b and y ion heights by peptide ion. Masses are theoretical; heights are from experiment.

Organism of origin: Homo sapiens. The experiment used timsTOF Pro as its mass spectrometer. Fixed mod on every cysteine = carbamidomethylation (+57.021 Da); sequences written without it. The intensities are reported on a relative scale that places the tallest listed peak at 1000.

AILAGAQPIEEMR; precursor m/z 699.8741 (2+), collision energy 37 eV
298.213 (695) <b(3)>
426.271 (1000) <b(5)>
435.202 (636) <y(3)>
497.308 (415) <b(6)>
677.329 (508) <y(5)>
774.381 (576) <y(6)>
902.440 (517) <y(7)>
973.477 (585) <y(8)>
1030.499 (415) <y(9)>
1101.536 (381) <y(10)>
1214.620 (525) <y(11)>

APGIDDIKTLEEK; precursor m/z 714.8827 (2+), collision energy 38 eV
619.330 (533) <y(5)>
747.425 (611) <y(6)>
810.436 (256) <b(8)>
860.509 (322) <y(7)>
1090.563 (656) <y(9)>
1260.668 (1000) <y(11)>

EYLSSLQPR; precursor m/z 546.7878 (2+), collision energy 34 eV
272.172 (422) <y(2)>
293.113 (362) <b(2)>
400.230 (373) <y(3)>
513.314 (422) <y(4)>
600.346 (1000) <y(5)>
687.378 (729) <y(6)>
800.462 (454) <y(7)>

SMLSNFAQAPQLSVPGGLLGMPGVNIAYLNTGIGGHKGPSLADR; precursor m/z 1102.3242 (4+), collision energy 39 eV
332.164 (552) <b(3)>
533.239 (760) <b(5)>
680.307 (488) <b(6)>
751.344 (368) <b(7)>
879.403 (544) <b(8)>
913.979 (1000) <y(18)++>
950.440 (536) <b(9)>
1027.542 (808) <y(20)++>
1047.493 (520) <b(10)>
1105.587 (376) <y(22)++>
1154.114 (696) <y(23)++>
1219.634 (432) <y(24)++>
1248.145 (984) <y(25)++>
1288.635 (208) <b(12)>
1304.687 (536) <y(26)++>
1375.667 (712) <b(13)>
1389.740 (328) <y(28)++>
1466.777 (632) <y(30)++>
1474.736 (272) <b(14)>

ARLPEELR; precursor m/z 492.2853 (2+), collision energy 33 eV
228.146 (503) <b(2)>
288.203 (636) <y(2)>
341.230 (545) <b(3)>
417.246 (388) <y(3)>
546.288 (333) <y(4)>
567.325 (267) <b(5)>
643.341 (1000) <y(5)>
696.367 (818) <b(6)>
756.425 (212) <y(6)>
809.452 (200) <b(7)>

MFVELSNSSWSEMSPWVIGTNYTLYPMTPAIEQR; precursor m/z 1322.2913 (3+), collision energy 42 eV
432.220 (655) <y(3)>
545.304 (628) <y(4)>
603.303 (459) <y(10)++>
620.311 (541) <b(5)>
713.394 (858) <y(6)>
814.442 (338) <y(7)>
927.956 (676) <y(16)++>
945.482 (304) <y(8)>
984.498 (574) <y(17)++>
995.450 (263) <b(9)>
1042.535 (1000) <y(9)>
1205.598 (338) <y(10)>
1219.115 (588) <y(21)++>
1318.682 (230) <y(11)>
1528.645 (446) <b(13)>
1615.677 (574) <b(14)>